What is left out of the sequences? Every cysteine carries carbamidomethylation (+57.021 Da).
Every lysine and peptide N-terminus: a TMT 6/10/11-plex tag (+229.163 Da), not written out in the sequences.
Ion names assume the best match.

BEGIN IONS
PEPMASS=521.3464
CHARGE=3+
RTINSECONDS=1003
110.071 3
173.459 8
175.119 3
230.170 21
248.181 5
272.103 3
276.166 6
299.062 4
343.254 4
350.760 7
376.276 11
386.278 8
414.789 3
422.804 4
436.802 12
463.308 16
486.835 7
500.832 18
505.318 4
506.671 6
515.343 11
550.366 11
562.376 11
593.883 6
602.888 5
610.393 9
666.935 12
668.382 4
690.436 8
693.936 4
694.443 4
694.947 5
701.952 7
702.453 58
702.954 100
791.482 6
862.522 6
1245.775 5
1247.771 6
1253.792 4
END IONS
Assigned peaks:
230.17	cleaved tag
343.25	b1
350.76	b2^2
376.28	y1
386.28	b3^2
436.80	b4^2
463.31	y2
500.83	b5^2
515.34	prec-H2O^3
550.37	b6^2
562.38	y3
593.88	b7^2
610.39	y7^2
690.44	y4
791.48	y5
862.52	y6
Assignment: LKATQVSK
Certainty: confident
Mods: only the fixed ones
Calculated monoisotopic mass: 1561.0172 Da
Intensity explained: 38%
Observed mass: 1561.017 Da
Residues the ladder does not order: none

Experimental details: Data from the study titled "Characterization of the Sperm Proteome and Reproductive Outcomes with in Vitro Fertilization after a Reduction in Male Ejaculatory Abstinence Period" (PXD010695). Sample origin: Homo sapiens. Conditions of this sample: material: sperm from semen; clinical group: normal. Digestion of the proteins employed trypsin. The mass spectrometer used was Orbitrap Fusion, with HCD as the fragmentation method.